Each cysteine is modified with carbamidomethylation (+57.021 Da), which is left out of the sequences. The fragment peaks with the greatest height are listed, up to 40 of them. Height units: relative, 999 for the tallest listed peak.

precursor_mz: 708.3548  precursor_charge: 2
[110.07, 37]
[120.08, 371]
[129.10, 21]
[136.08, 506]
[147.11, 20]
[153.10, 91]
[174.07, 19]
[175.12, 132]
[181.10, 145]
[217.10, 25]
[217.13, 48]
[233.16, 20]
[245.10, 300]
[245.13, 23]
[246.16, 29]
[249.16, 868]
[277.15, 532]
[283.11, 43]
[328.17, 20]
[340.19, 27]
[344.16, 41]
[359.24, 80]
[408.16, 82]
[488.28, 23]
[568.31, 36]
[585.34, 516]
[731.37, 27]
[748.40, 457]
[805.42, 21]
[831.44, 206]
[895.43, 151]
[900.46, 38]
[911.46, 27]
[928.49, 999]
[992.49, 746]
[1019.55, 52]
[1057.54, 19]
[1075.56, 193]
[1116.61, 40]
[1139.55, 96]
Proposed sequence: YLFPM(+15.99)YPELAR (99%)
Formula: C68H98N14O17S
Mass error: -0.3 ppm
Share of listed intensity explained: 91%
Bond coverage: 9 of 10
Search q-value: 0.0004
Observed mass: 1414.695 Da
Order not shown by the fragments: Y1-L2
Ion assignments:
  120.08 Imm-F
  136.08 Imm-Y
  175.12 y(1)
  217.10 internal PM(+15.99)-CO
  217.13 internal FP-CO
  245.10 internal PM(+15.99)
  245.13 internal FP
  246.16 y(2)
  249.16 a(2)
  277.15 b(2)
  340.19 internal PEL
  359.24 y(3)
  408.16 internal PM(+15.99)Y
  488.28 y(4)
  568.31 y(5)-NH3
  585.34 y(5)
  731.37 y(6)-NH3
  748.40 y(6)
  831.44 y(7)-CH4SO
  895.43 y(7)
  928.49 y(8)-CH4SO
  992.49 y(8)
  1075.56 y(9)-CH4SO
  1139.55 y(9)

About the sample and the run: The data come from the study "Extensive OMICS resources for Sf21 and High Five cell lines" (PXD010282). Species in the dataset: Spodoptera frugiperda and Trichoplusia ni. Conditions of this sample: strain: Sf21; material: cells; extract: tryptic peptides, high pH reversed-phase prefractionated; method: MaxQuant Andromeda peak list, HCD FTMS. The protease here was trypsin. Processing: isotope clusters collapsed and converted to charge 1; other peaks left as measured.